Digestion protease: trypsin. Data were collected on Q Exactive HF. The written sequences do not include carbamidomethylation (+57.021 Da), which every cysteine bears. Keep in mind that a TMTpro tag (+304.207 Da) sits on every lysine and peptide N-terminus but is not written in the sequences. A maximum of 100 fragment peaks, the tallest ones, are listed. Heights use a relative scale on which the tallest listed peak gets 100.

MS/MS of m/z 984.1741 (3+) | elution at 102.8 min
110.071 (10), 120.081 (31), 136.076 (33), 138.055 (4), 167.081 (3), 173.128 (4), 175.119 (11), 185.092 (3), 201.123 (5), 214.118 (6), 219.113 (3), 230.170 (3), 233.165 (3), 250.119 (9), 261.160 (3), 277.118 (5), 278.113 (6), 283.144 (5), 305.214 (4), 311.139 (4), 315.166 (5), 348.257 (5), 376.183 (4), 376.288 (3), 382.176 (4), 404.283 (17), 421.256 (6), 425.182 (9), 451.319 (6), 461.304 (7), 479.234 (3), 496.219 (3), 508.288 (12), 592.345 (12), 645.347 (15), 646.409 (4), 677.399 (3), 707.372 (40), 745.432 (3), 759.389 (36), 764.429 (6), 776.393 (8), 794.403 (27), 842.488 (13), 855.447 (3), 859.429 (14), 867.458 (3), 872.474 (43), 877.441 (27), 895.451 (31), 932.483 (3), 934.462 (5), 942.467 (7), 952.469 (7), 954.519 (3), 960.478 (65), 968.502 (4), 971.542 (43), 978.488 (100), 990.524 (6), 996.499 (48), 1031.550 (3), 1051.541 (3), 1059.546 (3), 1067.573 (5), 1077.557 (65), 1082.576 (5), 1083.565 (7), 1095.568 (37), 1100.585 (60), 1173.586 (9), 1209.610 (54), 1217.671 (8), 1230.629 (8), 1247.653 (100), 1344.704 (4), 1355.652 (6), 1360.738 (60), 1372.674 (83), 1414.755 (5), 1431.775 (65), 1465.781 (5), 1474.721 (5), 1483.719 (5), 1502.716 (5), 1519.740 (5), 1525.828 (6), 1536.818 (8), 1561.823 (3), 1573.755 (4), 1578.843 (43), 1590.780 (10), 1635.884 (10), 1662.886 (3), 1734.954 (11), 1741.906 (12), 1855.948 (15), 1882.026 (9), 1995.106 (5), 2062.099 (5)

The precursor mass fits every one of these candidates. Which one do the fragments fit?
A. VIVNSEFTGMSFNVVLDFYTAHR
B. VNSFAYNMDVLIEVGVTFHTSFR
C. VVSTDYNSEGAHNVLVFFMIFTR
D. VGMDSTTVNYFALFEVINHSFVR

The answer is VGMDSTTVNYFALFEVINHSFVR, option D. Ion matches (b and y): 3 for A, 7 for B, 4 for C and 26 for D.

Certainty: secure
Peak assignments: 110.071 imm H; 120.081 imm F; 136.076 imm Y; 173.128 internal TV-CO; 175.119 y1; 201.123 internal TV; 214.118 internal VN; 219.113 internal FA; 233.165 internal LF-CO; 250.119 internal NY-CO; 261.160 internal LF; 277.118 internal FE; 278.113 internal NY; 283.144 internal YF-CO; 305.214 cleaved tag; 311.139 internal YF; 315.166 internal TVN; 376.288 a1; 382.176 internal YFA; 404.283 b1; 421.256 y3; 425.182 internal NYF; 461.304 b2; 496.219 internal NYFA; 508.288 y4; 592.345 b3; 645.347 y5; 707.372 b4; 759.389 y6; 776.393 b5-H2O; 794.403 b5; 855.447 y7-NH3; 867.458 a6; 872.474 y7; 877.441 b6-H2O; 895.451 b6; 954.519 y8-NH3; 968.502 a7; 971.542 y8; 996.499 b7; 1067.573 a8; 1077.557 b8-H2O; 1082.576 y9-H2O; 1083.565 y9-NH3; 1095.568 b8; 1100.585 y9; 1209.610 b9; 1230.629 y10-NH3; 1247.653 y10; 1355.652 b10-NH3; 1360.738 y11; 1372.674 b10; 1414.755 y12-NH3; 1431.775 y12; 1502.716 b11-NH3; 1519.740 b11; 1561.823 y13-NH3; 1573.755 b12-NH3; 1578.843 y13; 1590.780 b12; 1741.906 y14; 1855.948 y15